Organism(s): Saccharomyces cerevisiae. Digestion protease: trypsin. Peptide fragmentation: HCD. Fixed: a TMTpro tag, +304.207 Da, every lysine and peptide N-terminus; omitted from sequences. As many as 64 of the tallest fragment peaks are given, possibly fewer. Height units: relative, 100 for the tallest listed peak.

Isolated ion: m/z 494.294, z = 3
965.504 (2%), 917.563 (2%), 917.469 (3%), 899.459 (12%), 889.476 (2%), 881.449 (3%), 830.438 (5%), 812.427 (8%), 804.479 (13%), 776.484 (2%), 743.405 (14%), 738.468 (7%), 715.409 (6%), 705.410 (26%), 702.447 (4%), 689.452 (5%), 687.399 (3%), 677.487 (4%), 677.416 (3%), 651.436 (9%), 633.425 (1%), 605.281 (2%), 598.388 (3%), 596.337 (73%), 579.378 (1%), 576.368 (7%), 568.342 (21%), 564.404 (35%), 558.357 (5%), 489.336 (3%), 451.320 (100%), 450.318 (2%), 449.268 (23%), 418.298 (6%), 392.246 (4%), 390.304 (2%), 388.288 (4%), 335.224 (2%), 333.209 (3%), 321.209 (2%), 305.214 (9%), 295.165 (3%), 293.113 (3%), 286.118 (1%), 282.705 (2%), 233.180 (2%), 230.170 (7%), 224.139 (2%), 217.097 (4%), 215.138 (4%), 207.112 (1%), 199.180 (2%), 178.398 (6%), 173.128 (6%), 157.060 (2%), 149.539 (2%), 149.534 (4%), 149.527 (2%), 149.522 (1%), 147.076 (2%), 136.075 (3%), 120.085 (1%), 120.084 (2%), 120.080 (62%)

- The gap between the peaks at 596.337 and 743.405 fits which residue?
  The residue mass of phenylalanine (F) is 147.068, which matches the gap of 147.068.

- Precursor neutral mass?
  The calculation (m/z − 1.00728) × 3 returns 1479.860 Da.

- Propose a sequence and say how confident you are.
  SGFFSSLK (prob. 99%)

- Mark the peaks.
  imm. F = 120.080 | y2^2+ = 282.705 | tag ion = 305.214 | b1 = 392.246 | b2 = 449.268 | y1 = 451.320 | y2 = 564.404 | a3 = 568.342 | b3 = 596.337 | y3-H2O = 633.425 | y3 = 651.436 | a4 = 715.409 | y4 = 738.468 | b4 = 743.405 | b5-H2O = 812.427 | b5 = 830.438 | a6 = 889.476 | b6-H2O = 899.459 | b6 = 917.469

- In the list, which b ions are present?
  b1, b2, b3, b4, b5 and b6.

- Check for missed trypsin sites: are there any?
  No missed cleavages.

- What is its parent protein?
  Protein PAR32 (PAR32, Q12515), residues 284 to 291.